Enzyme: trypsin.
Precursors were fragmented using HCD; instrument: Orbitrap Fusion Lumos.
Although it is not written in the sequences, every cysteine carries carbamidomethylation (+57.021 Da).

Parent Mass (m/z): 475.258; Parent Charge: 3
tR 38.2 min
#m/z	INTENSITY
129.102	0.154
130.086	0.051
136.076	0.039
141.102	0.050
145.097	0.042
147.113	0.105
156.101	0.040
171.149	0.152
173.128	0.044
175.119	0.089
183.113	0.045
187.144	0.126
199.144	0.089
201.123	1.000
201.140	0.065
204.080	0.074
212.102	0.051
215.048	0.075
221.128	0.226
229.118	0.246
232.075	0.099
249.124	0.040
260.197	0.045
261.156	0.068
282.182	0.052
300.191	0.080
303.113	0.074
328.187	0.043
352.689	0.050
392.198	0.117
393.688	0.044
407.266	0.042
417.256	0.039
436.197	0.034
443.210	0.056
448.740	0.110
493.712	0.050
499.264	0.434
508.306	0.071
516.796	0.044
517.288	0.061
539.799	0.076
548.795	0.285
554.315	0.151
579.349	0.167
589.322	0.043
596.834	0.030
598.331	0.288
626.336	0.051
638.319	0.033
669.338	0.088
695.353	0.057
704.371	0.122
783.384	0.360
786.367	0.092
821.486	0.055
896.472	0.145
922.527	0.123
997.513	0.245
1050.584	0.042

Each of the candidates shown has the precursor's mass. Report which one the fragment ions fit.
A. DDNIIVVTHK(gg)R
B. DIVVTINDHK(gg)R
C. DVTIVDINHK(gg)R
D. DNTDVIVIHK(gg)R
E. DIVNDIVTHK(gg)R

Option B. Matched b and y fragment ions: 4 for A, 14 for B, 5 for C, 3 for D and 7 for E.

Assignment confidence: almost certain
Fragment assignments: internal-VV-CO = 171.149, y_1 = 175.119, internal-VV = 199.144, a_2 = 201.123, b_2 = 229.118, a_3 = 300.191, b_3 = 328.187, y_5++ = 392.198, y_2 = 417.256, y_6++ = 448.740, y_7++ = 499.264, y_8++ = 548.795, y_3 = 554.315, y_9-H2O++ = 589.322, y_9++ = 598.331, y_4 = 669.338, y_5 = 783.384, y_6 = 896.472, y_7 = 997.513